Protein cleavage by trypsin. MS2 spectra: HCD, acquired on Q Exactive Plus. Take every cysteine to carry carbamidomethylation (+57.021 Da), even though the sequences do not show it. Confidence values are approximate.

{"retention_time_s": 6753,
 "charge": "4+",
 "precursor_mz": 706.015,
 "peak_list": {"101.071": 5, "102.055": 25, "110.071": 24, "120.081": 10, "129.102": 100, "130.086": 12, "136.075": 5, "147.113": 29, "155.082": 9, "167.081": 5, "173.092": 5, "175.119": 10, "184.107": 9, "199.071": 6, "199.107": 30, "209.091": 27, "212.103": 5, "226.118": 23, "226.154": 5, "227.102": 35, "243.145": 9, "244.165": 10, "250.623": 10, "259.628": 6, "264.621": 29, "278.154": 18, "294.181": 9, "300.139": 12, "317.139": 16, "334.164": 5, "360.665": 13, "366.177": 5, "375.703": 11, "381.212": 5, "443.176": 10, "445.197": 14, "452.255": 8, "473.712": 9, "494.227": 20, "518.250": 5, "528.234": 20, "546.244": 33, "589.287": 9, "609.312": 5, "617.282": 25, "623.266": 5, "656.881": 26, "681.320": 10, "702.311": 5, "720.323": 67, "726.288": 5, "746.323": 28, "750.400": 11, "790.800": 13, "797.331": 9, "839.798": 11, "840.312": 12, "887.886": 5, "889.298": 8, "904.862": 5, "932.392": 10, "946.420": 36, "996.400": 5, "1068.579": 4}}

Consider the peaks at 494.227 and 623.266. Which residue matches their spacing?
The spacing comes out at 129.039. That corresponds to glutamate (E), residue mass 129.043.

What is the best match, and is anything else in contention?
RCQTAEADS[Phospho]ES[Phospho]DHEVPEPESEMK
Match confidence: confident, 99%

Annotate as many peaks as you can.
[(101.07, "immonium Q"), (102.06, "immonium E"), (110.07, "immonium H"), (129.10, "y1-H2O"), (130.09, "y1-NH3"), (147.11, "y1"), (155.08, "TA-H2O internal"), (173.09, "TA internal"), (199.11, "PE-CO internal"), (209.09, "PE-H2O internal"), (227.10, "PE internal"), (264.62, "b4-H2O(2+)"), (278.15, "y2"), (300.14, "b5-H2O(2+)"), (317.14, "b2"), (360.67, "y6(2+)"), (366.18, "HEV internal"), (443.18, "EPES internal"), (445.20, "b3"), (473.71, "y8(2+)"), (494.23, "y4"), (518.25, "a4"), (528.23, "b4-H2O"), (546.24, "b4"), (589.29, "a5"), (617.28, "b5"), (623.27, "y5"), (702.31, "y6-H2O"), (720.32, "y6"), (746.32, "b6"), (839.80, "b14-H3PO4(2+)"), (932.39, "b8"), (946.42, "y8")]

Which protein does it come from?
Condensin complex subunit 3 (NCAPG, Q9BPX3), residues 965 to 987.

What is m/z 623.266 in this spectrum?
That's y5 at m/z 623.266, in other words the last 5 residues (ESEMK), charge 1+.

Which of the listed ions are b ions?
b2, b3, b4, b5, b6 and b8.

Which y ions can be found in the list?
y1, y2, y4, y5, y6 and y8.